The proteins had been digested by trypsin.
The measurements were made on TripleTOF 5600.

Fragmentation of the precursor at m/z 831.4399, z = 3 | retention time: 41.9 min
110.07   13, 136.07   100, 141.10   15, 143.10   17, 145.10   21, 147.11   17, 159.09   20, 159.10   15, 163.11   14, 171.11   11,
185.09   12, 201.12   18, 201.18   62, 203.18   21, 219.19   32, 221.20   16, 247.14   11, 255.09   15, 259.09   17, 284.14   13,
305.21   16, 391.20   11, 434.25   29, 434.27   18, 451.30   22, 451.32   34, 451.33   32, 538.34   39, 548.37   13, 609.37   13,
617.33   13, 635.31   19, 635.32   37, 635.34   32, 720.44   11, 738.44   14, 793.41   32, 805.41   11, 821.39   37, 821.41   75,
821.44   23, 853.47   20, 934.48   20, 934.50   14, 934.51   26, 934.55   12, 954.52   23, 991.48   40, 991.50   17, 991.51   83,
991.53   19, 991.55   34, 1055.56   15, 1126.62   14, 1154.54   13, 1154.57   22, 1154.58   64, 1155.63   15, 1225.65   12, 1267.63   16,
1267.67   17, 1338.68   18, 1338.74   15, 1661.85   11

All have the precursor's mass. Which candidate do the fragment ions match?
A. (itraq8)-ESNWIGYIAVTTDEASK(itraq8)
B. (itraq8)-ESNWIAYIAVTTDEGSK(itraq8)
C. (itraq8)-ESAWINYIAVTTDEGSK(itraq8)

Chosen: A ((itraq8)-ESNWIGYIAVTTDEASK(itraq8)). Matched b and y ions stand at 16 for A, 6 for B and 3 for C.

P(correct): 99%
Peak assignments: {"451.32": "y1", "538.34": "y2", "738.44": "y4", "853.47": "y5", "954.52": "y6", "1055.56": "y7", "1225.65": "y9", "1338.74": "y10", "434.25": "b1", "635.32": "b3", "821.41": "b4", "934.50": "b5", "991.51": "b6", "1154.58": "b7", "1267.67": "b8", "1338.68": "b9", "617.33": "b3-H2O", "793.41": "a4", "201.12": "internal VT", "136.07": "Y immonium", "305.21": "cleaved tag"}